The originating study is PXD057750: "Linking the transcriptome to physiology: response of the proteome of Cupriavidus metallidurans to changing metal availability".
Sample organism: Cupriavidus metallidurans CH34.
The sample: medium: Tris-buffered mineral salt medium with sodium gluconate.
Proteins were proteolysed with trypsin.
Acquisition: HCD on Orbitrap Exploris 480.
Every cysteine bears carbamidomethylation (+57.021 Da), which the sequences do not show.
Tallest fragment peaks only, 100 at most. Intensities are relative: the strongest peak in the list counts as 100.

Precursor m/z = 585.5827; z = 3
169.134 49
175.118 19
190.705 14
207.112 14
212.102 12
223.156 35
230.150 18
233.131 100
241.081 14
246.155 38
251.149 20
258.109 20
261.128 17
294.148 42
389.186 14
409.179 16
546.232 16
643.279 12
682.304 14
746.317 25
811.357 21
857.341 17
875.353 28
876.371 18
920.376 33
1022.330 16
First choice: M(+15.99)LQESFQEAEHDM(+15.99)K
Assignment confidence: 0.99
Theoretical neutral mass: 1753.7287 Da
Matched intensity: 52%
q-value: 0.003
Protein: Chaperone protein HscA homolog (hscA, Q1LPL1)
Position in protein: 516-529
Residues the ladder does not order: M1-L2, E4-Q7, A9-E10, M13-K14
Fragment assignments: 230.150 (y2-64), 233.131 (a2), 258.109 (int(QE)), 261.128 (b2), 294.148 (y2), 389.186 (b3), 409.179 (y3), 546.232 (y4), 746.317 (y6), 811.357 (y7-64), 857.341 (y7-18), 875.353 (y7)